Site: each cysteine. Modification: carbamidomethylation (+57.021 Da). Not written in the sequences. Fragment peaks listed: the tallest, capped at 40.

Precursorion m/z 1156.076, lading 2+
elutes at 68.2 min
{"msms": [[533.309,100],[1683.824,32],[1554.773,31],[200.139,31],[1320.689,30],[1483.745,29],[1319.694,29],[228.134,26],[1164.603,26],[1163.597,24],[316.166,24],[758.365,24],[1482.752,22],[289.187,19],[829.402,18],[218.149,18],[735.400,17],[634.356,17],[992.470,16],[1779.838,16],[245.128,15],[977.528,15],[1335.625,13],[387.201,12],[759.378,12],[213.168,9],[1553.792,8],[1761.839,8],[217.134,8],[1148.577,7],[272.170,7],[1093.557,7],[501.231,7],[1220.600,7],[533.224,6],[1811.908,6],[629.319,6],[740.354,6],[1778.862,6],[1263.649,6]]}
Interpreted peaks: y2 at 218.15, y3 at 289.19, y5 at 533.31, y6 at 634.36, y7 at 735.40, y9 at 977.53, y11 at 1163.60, y13 at 1319.69, y14 at 1482.75, y15 at 1553.79, b2 at 228.13, b5 at 501.23, b6 at 629.32, b7 at 758.37, b8 at 829.40, b9 at 992.47, b11 at 1148.58, b17 at 1778.86, b7-H2O at 740.35, b17-NH3 at 1761.84, a2 at 200.14, int PF-CO at 217.13, int PF at 245.13, int PFA at 316.17, int PFAA at 387.20, y11 M+1 at 1164.60, y13 M+1 at 1320.69, y14 M+1 at 1483.75
Proposed sequence: NIDGTKEAYGVADLETTPFAAK (secure)
Modified residues: none | Intensity explained: 79% | Observed mass: 2310.137 Da | Stretches of unproven order: N1-I2, D3-T5, G10-V11, A12-D13, L14-E15, P18-F19, A21-K22

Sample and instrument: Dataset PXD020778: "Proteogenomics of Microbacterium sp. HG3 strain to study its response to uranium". Species: Microbacterium sp. Experimental condition: strain: HG3. The proteins underwent trypsin digestion. Measurements were performed with Q Exactive HF as the instrument.